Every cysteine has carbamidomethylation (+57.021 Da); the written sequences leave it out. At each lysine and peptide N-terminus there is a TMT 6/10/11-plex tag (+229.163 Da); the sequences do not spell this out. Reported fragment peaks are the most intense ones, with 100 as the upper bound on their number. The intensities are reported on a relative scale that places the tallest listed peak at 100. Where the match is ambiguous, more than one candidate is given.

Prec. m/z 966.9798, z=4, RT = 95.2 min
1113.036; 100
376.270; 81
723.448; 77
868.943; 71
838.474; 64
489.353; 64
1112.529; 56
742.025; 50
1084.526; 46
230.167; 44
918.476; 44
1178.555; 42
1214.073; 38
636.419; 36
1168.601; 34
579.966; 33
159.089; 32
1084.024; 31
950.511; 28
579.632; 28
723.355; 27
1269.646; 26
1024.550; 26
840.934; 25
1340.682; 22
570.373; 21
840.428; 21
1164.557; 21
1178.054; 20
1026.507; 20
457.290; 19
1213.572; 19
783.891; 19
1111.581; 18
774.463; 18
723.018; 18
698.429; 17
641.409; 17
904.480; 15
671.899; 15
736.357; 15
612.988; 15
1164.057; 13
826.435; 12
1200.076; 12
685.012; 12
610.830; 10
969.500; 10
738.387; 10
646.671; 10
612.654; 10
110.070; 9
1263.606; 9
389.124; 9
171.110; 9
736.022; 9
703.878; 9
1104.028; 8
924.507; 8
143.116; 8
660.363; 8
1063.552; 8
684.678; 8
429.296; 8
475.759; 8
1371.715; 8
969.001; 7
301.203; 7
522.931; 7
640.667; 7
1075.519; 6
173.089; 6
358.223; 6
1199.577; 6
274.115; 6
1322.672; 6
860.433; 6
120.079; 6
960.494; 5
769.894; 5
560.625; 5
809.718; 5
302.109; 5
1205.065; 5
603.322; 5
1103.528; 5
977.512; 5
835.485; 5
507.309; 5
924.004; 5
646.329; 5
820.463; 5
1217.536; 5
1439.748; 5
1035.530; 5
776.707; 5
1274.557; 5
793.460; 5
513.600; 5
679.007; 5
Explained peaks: 376.270 y1+ +K | 489.353 y2+ +L | 636.419 y3+ +F | 723.448 y4+ +S | 838.474 y5+ +D | 1024.550 y6+ +W | 1111.581 y7+ +S | 1168.601 y8+ +G | 1269.646 y9+ +T | 1340.682 y10+ +A | 1439.748 y11+ +V | 301.203 b1+ +A | 358.223 b2+ +G | 457.290 b3+ +V | 570.373 b4+ +L | 641.409 b5+ +A | 698.429 b6+ +G | 835.485 b7+ +H | 950.511 b8+ +D | 475.759 b8++ | 610.830 b10++ +NR | 660.363 b11++ +V | 703.878 b12++ +S | 783.891 b13++ +C | 522.931 b13+++ | 840.428 b14++ +L | 560.625 b14+++ | 868.943 b15++ +G | 579.632 b15+++ | 918.476 b16++ +V | 612.654 b16+++ | 969.001 b17++ +T | 646.329 b17+++ | 1026.507 b18++ +D | 684.678 b18+++ | 1084.024 b19++ +D | 723.018 b19+++ | 1112.529 b20++ +G | 742.025 b20+++ | 1178.054 b21++ +M | 1213.572 b22++ +A | 820.463 y5-H2O+ | 1322.672 y10-H2O+ | 860.433 b15-NH3++ | 960.494 b17-NH3++ | 1103.528 b20-H2O++ | 1104.028 b20-NH3++ | 1205.065 b22-NH3++ | 429.296 a3+ | 143.116 internal LG-CO | 171.110 internal LG | 173.089 internal AT | 274.115 internal SW | 302.109 internal WD | 389.124 internal TDDG | 110.070 immonium H | 120.079 immonium F | 159.089 immonium W | 230.167 whole tag | 579.966 b15+++ 13C | 612.988 b16+++ 13C | 685.012 b18+++ 13C | 723.355 b19+++ 13C | 840.934 b14++ 13C | 969.500 b17++ 13C | 1084.526 b19++ 13C | 1113.036 b20++ 13C | 1178.555 b21++ 13C | 1214.073 b22++ 13C
Best match: AGVLAGHDNRVSCLGVTDDGMAVATGSWDSFLK (99%)
Calculated monoisotopic mass: 3863.9340 Da; Precursor error: -11.4 ppm; Matched intensity: 86%; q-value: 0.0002

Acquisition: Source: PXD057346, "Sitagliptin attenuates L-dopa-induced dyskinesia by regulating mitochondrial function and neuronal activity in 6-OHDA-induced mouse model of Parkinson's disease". This sample is of Mus musculus origin. Conditions of this sample: run type: fraction series; material: striatum; mixed conditions: vehicle + L-dopa and sitagliptin + L-dopa; fraction: fraction 09. Enzyme used for proteolysis: trypsin. For these measurements the instrument was Orbitrap Exploris 240 and fragmentation was done by HCD.